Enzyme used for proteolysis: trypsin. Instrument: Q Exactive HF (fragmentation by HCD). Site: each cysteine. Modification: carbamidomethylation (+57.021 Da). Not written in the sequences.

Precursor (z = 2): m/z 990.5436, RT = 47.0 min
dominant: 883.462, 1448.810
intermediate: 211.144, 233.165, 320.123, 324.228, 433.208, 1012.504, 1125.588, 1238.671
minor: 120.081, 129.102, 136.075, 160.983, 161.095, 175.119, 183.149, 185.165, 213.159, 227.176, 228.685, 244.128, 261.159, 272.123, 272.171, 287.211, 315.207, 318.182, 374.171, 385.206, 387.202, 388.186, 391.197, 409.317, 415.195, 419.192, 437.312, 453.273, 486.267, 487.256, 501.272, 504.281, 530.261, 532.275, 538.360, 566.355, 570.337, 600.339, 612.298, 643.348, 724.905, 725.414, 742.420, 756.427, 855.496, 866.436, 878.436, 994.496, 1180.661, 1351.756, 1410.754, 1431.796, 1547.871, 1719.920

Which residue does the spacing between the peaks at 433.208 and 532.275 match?
Observed difference: 99.067. Matching residue: valine (V). Residue mass: 99.068.

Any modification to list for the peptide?
Nope.

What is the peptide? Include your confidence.
LFGDVPLLLEPSEANIPR 99%

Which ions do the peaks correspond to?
{"y1": 175.12, "y2": 272.17, "y5": 570.34, "y8": 883.46, "y9": 1012.50, "y10": 1125.59, "y11": 1238.67, "y12": 1351.76, "y13": 1448.81, "y13 2+": 724.91, "y14": 1547.87, "y16": 1719.92, "b2": 261.16, "b3": 318.18, "b4": 433.21, "b5": 532.28, "b8": 855.50, "b13": 1410.75, "y8-NH3": 866.44, "y9-H2O": 994.50, "b4-H2O": 415.20, "a2": 233.17, "a5": 504.28, "int. PL-CO": 183.15, "int. PL": 211.14, "int. LL": 227.18, "int. GDV": 272.12, "int. FGD": 320.12, "int. PLL": 324.23, "int. FGDV": 419.19, "int. PLLL": 437.31, "int. LLEP": 453.27, "int. PLLLE": 566.36, "int. PSEANI": 612.30, "imm F": 120.08}

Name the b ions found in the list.
b2, b3, b4, b5, b8 and b13.

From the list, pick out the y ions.
y1, y2, y5, y8, y9, y10, y11, y12, y13, y14 and y16.

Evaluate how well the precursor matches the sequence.
The theoretical value, m/z 990.5437, yields a relative error of -0.1 ppm.

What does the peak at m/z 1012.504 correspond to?
Identity of m/z 1012.504: y9 - the last 9 residues (EPSEANIPR), charge 1+.